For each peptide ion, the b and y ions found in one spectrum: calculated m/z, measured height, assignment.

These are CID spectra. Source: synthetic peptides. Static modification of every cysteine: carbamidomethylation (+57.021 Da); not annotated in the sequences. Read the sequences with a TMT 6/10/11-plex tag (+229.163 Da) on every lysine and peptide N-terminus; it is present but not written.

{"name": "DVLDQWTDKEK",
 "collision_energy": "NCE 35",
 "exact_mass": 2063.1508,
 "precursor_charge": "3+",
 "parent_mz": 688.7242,
 "mz_array": [345.1971, 376.2757, 431.7917, 444.2656, 489.3052, 505.3183, 539.8290, 557.3496, 632.8687, 672.3766, 696.8980, 754.4115, 780.4271, 800.4351, 810.9535, 844.9484, 860.4877, 862.5762, 977.6031, 986.5145, 1078.6509, 1087.5621, 1202.5891, 1264.7301],
 "intensity_array": [140, 160, 999, 100, 60, 70, 110, 90, 90, 849, 180, 80, 70, 130, 160, 220, 250, 70, 50, 50, 50, 20, 360, 20],
 "ion": ["b1", "y1", "y3++", "b2", "y4++", "y2", "y5++", "b3", "y6++", "b4", "y7++", "y8++", "b9++", "b5", "y9++", "b10++", "y10++", "y3", "y4", "b6", "y5", "b7", "b8", "y6"]}

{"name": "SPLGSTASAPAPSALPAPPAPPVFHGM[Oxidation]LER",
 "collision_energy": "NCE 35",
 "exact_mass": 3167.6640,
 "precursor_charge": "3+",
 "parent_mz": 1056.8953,
 "mz_array": [317.2022, 527.3391, 564.2810, 584.3605, 599.8055, 621.3025, 635.3240, 671.3926, 683.8505, 732.3768, 758.3614, 767.8954, 772.4402, 816.4218, 843.4774, 872.9638, 905.4298, 930.5094, 951.9984, 1000.5248, 1001.5465, 1036.0433, 1084.5697, 1101.5510, 1120.0883, 1163.6042, 1169.6364, 1198.6038, 1199.1228, 1249.6466, 1269.6409, 1274.6917, 1303.2024, 1353.7212, 1366.6936, 1424.7583, 1426.7418, 1463.7463, 1497.7834, 1534.7834, 1537.8423, 1631.8363, 1705.9323, 1971.0748],
 "intensity_array": [20, 20, 20, 20, 160, 30, 30, 30, 30, 999, 30, 30, 30, 300, 70, 70, 30, 90, 10, 120, 430, 260, 80, 20, 20, 10, 290, 140, 70, 10, 20, 50, 20, 20, 70, 50, 60, 260, 50, 30, 370, 290, 210, 30],
 "ion": ["b1", "b3", "y4", "b4", "y10++", "y5", "y11++", "b5", "y12++", "y13++", "y6", "y14++", "b6", "y15++", "b7", "y16++", "y7", "b8", "y18++", "y19++", "b9", "y20++", "y21++", "y9", "y22++", "y23++", "b11", "y10", "y24++", "y25++", "y11", "b25++", "b26++", "b13", "y12", "b14", "y29++", "y13", "b29++", "y14", "b15", "y15", "b17", "b20"]}

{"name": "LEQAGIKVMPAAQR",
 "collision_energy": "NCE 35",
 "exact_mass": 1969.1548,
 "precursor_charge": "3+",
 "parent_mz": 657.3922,
 "mz_array": [303.1775, 343.2543, 374.2146, 386.7104, 445.2518, 472.2969, 542.3045, 565.3393, 600.3555, 621.8813, 649.4158, 650.3921, 671.3926, 673.3450, 685.9106, 714.9361, 728.4140, 749.9399, 763.4625, 772.4134, 798.9810, 814.4612, 834.4996, 841.4981, 898.5289, 1129.6713, 1198.7560, 1299.7769, 1428.8649],
 "intensity_array": [20, 130, 30, 10, 30, 210, 310, 220, 839, 110, 340, 200, 90, 180, 220, 999, 140, 350, 40, 190, 360, 460, 310, 110, 649, 60, 10, 20, 10],
 "ion": ["y2", "b1", "y3", "y7++", "y4", "b2", "y5", "y8++", "b3", "y9++", "b8++", "y10++", "b4", "y6", "y11++", "b9++", "b5", "y12++", "b10++", "y7", "b11++", "y13++", "b12++", "b6", "b13++", "y8", "b7", "y10", "b9"]}

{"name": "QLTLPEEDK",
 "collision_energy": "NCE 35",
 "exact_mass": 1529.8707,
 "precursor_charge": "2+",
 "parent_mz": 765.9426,
 "mz_array": [358.2288, 375.1976, 376.2757, 471.3128, 491.3027, 572.3605, 620.3453, 685.4446, 749.3879, 782.4974, 846.4406, 911.5400, 959.5247, 1040.5825, 1060.5724, 1155.6095, 1173.6565],
 "intensity_array": [300, 20, 519, 250, 100, 450, 130, 470, 20, 10, 999, 70, 230, 60, 260, 300, 220],
 "ion": ["b1", "y4++", "y1", "b2", "y2", "b3", "y3", "b4", "y4", "b5", "y5", "b6", "y6", "b7", "y7", "b8", "y8"]}

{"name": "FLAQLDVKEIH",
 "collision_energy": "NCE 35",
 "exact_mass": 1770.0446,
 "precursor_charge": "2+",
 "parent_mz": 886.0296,
 "mz_array": [377.2386, 490.3227, 561.3598, 687.4315, 689.4184, 697.9139, 751.9528, 755.4613, 802.5024, 808.4948, 854.5297, 917.5294, 969.5566, 1016.5978, 1082.6407, 1210.6993, 1281.7365, 1373.8557, 1394.8204, 1502.8983, 1615.9823],
 "intensity_array": [80, 90, 80, 110, 110, 10, 889, 60, 70, 999, 210, 250, 80, 40, 70, 40, 70, 20, 40, 20, 60],
 "ion": ["b1", "b2", "b3", "b8++", "b4", "y10++", "b9++", "y4", "b5", "b10++", "y5", "b6", "y6", "b7", "y7", "y8", "y9", "b8", "y10", "b9", "b10"]}